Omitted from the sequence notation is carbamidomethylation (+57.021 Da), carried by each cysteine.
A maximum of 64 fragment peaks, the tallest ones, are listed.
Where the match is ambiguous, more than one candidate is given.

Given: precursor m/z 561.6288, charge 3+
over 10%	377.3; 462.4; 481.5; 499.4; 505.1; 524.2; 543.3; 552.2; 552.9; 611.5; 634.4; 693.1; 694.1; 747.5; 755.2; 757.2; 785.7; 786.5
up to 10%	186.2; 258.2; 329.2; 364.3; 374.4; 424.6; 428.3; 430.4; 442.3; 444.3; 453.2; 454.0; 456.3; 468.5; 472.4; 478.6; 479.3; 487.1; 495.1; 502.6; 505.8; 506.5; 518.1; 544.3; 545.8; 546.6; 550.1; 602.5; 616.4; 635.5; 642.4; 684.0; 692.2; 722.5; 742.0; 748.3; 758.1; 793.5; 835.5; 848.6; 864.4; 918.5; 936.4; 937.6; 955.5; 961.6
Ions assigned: 377.3 is y3 | 634.4 is y5 | 747.5 is y6 | 848.6 is y7 | 424.6 is y7++ | 961.6 is y8 | 481.5 is y8++ | 611.5 is y10++ | 693.1 is y11++ | 757.2 is y12++ | 785.7 is y13++ | 524.2 is y13+++ | 462.4 is b4 | 722.5 is b6 | 835.5 is b7 | 755.2 is b13++ | 616.4 is y5-H2O | 444.3 is b4-H2O | 918.5 is b8-H2O | 505.1 is y12+++ or y4 | 635.5 is y5 13C | 748.3 is y6 13C
Peptide call: IGKYMELTIEKSDR
How sure: 99%
Calculated mass: 1681.8709 Da
Error: -3.8 ppm
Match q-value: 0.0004
Species: Bacillus subtilis
Measured neutral mass: 1681.865 Da
Order not shown by the fragments: M5-E6, E10-K11, S12-D13

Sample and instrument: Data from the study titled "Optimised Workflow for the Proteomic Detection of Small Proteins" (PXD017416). Derived from Bacillus subtilis subsp. subtilis str. 168. Conditions of this sample: strain: 168 trp+; material: cells (intracellular proteins); extract: Arg-C digest; method: LTQ Orbitrap Elite, CID. Precursor fragmentation: CID. Expect fragment mass errors of up to 0.5 m/z.